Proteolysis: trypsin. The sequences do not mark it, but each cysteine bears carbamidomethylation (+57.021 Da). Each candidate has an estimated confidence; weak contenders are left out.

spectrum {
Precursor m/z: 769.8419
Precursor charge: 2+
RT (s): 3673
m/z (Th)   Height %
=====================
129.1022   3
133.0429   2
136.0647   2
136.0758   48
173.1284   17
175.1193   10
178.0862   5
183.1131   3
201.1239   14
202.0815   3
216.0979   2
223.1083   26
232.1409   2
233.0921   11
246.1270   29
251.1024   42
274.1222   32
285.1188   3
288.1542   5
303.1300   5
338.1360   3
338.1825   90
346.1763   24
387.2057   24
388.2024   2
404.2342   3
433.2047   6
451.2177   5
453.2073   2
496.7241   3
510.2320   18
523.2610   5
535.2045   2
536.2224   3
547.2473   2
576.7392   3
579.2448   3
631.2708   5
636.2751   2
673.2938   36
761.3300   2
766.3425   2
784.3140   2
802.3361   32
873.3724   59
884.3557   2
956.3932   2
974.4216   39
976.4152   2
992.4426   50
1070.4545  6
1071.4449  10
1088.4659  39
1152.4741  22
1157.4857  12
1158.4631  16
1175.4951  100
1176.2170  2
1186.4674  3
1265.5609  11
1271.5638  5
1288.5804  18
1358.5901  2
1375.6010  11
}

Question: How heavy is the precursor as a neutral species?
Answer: Applying (m/z − 1.00728) × 2 yields 1537.669 Da.

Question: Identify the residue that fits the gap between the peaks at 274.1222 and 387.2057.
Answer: Spacing 113.0835 -> leucine or isoleucine (L/I), residue mass 113.0841.

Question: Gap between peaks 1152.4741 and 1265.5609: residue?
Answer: Here the gap is 113.0868, a match for leucine or isoleucine (L/I) with its residue mass of 113.0841.

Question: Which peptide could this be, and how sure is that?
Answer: CLLCPENEGYAGR (99%)

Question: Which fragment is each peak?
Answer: 175.1193 -> y1+, 232.1409 -> y2+, 523.2610 -> y5+, 766.3425 -> y7+, 992.4426 -> y9+, 496.7241 -> y9++, 1152.4741 -> y10+, 576.7392 -> y10++, 1265.5609 -> y11+, 274.1222 -> b2+, 387.2057 -> b3+, 974.4216 -> y9-H2O+, 133.0429 -> a1+, 246.1270 -> a2+, 761.3300 -> precursor-NH3++, 136.0758 -> immonium Y

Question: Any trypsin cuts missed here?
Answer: None.

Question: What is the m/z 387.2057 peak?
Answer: Assignment for m/z 387.2057: b3+, i.e. the first 3 residues (CLL), charge 1+.

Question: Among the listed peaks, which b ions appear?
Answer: b2 and b3.

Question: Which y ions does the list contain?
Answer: y1, y2, y5, y7, y9, y10 and y11.